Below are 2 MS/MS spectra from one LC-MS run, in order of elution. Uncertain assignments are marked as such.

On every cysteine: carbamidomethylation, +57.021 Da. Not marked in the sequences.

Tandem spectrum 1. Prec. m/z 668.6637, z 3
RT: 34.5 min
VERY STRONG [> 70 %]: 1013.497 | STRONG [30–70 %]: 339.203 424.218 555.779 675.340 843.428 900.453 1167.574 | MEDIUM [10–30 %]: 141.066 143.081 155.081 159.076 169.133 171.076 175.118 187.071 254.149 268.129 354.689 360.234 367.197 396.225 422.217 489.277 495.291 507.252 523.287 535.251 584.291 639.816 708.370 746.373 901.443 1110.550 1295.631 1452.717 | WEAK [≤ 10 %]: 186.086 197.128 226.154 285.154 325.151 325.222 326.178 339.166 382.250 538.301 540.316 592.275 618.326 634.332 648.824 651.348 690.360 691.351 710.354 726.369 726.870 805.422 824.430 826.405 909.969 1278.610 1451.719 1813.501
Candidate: GEP[+15.9949]GPVGVQGPP[+15.9949]GPAGEEGKR (confidence 0.70); or none of these (confidence 0.30)
Observed mass: 2002.969 Da
Marked peaks: y1 at 175.118; y3 at 360.234; y4 at 489.277; y6 at 675.340; y7 at 746.373; y8 at 843.428; y8++ at 422.217; y9 at 900.453; y10 at 1013.497; y10++ at 507.252; y11 at 1110.550; y11++ at 555.779; y12 at 1167.574; y12++ at 584.291; y13 at 1295.631; y15 at 1451.719; y15++ at 726.369; y17++ at 824.430; b2 at 187.071; y8-NH3 at 826.405; y13-NH3 at 1278.610; b6-H2O at 535.251; b7-H2O at 592.275; a2 at 159.076; int P[+15.9949]G-CO at 143.081; int GP at 155.081; int PV-CO at 169.133; int P[+15.9949]G at 171.076; int QG at 186.086; int PV at 197.128; int GPV at 254.149; int P[+15.9949]GP at 268.129; int GVQ at 285.154; int GPP[+15.9949]G at 325.151; int P[+15.9949]GPA at 339.166; int P[+15.9949]GPV at 367.197; int P[+15.9949]GPVG at 424.218; int P[+15.9949]GPVGV at 523.287; y15++ M+1 at 726.870

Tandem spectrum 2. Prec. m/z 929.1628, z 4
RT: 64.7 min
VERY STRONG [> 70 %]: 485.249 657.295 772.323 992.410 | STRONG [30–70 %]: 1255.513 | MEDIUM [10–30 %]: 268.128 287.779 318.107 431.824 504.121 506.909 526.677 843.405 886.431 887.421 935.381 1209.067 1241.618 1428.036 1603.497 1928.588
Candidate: not identified
Observed mass: 3712.622 Da

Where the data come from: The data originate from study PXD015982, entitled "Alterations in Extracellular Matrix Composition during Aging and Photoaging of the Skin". The sample was taken from Homo sapiens. Digestion of the proteins employed trypsin. Instrument used: LTQ Orbitrap Velos. Fragmentation used: HCD.